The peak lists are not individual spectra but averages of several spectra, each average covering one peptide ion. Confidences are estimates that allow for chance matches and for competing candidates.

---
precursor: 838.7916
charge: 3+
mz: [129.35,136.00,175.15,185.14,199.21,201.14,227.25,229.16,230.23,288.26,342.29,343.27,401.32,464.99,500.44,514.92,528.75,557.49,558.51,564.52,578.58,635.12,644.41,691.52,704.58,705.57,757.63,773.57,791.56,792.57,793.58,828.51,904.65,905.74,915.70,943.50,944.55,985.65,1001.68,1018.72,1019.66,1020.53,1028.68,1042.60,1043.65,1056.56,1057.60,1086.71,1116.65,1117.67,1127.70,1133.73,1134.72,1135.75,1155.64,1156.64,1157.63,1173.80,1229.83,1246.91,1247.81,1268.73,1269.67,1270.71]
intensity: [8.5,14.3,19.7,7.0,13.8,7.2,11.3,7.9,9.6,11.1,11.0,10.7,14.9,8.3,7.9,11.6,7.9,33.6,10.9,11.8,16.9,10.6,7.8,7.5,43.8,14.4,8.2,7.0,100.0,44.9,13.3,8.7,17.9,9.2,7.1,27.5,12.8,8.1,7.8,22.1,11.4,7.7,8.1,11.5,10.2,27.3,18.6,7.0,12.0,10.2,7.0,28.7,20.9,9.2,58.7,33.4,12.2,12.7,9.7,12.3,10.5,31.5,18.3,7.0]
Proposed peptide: IGDYELHDLVLLDNLSFGVIIR
Est. probability: 99%
Modifications: none; Chemical formula: C116H184N28O34; Share of listed intensity explained: 72%
Ion assignments: 175.15 y_1, 201.14 y_3^2+, 288.26 y_2, 401.32 y_3, 500.44 y_4, 528.75 b_9^2+, 557.49 y_5, 558.51 y_5 13C, 578.58 b_10^2+, 635.12 b_11^2+, 704.58 y_6, 705.57 y_6 13C, 773.57 y_7-H2O, 791.56 y_7, 792.57 y_7 13C, 828.51 b_7, 904.65 y_8, 905.74 y_8 13C, 943.50 b_8, 944.55 b_8 13C, 1001.68 y_9-NH3, 1018.72 y_9, 1019.66 y_9 13C, 1056.56 b_9, 1116.65 y_10-NH3, 1117.67 y_10-NH3 13C, 1127.70 a_10, 1133.73 y_10, 1134.72 y_10 13C, 1155.64 b_10, 1156.64 b_10 13C, 1246.91 y_11, 1247.81 y_11 13C, 1268.73 b_11, 1269.67 b_11 13C

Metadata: This sample is of Zea mays origin. Fragmentation method: HCD. The fragment scans are low resolution (about ±0.5 m/z).